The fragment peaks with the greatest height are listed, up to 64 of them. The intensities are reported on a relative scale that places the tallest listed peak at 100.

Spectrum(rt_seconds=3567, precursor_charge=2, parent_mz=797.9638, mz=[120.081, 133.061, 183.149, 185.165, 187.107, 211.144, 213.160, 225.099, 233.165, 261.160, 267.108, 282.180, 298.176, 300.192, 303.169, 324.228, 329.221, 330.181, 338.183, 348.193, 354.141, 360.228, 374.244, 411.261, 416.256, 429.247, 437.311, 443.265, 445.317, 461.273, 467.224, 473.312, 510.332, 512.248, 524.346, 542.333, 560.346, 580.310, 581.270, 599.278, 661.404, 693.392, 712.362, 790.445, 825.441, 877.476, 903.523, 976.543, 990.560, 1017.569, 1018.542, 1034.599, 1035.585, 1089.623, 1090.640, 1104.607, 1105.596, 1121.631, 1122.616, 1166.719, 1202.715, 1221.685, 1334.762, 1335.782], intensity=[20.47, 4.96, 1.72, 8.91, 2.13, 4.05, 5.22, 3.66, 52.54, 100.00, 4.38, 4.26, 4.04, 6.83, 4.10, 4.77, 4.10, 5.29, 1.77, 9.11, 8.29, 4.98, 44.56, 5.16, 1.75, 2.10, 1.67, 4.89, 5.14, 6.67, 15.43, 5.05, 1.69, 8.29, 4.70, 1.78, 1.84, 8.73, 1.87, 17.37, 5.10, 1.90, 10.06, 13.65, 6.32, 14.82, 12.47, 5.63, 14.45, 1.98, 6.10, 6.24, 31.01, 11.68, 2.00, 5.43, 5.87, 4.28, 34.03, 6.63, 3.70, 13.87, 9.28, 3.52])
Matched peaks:
- y1, 133.061
- y4, 512.248
- y5, 599.278
- y6, 712.362
- y7, 825.441
- y9, 1035.585
- y10, 1122.616
- y11, 1221.685
- y12, 1334.762
- b2, 261.160
- b3, 374.244
- b4, 473.312
- b5, 560.346
- y5-H2O, 581.270
- y9-H2O, 1017.569
- y10-H2O, 1104.607
- y10-NH3, 1105.596
- b5-H2O, 542.333
- a2, 233.165
- a4, 445.317
- internal-PL-CO, 183.149
- internal-LV-CO, 185.165
- internal-VS, 187.107
- internal-PL, 211.144
- internal-LV, 213.160
- internal-SH, 225.099
- internal-HE, 267.108
- internal-LVS-H2O, 282.180
- internal-SPL, 298.176
- internal-LVS, 300.192
- internal-PLI, 324.228
- internal-ISH, 338.183
- internal-SHE, 354.141
- internal-FLV, 360.228
- internal-SPLI, 411.261
- internal-PLII, 437.311
- internal-ISHE, 467.224
- internal-PLIIS, 524.346
- internal-PLIISH, 661.404
- F immonium, 120.081
Matches:
1. LFLVSPLIISHEIN	very strong
Elemental formula: C76H123N17O20
Monoisotopic mass: 1593.9130 Da
Precursor mass error: +0.0 ppm
Matched intensity: 75%
Cleavages seen: 9 of 13
Precursor neutral mass: 1593.913 Da

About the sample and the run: The analysed material came from Homo sapiens. The spectra were recorded with HCD fragmentation.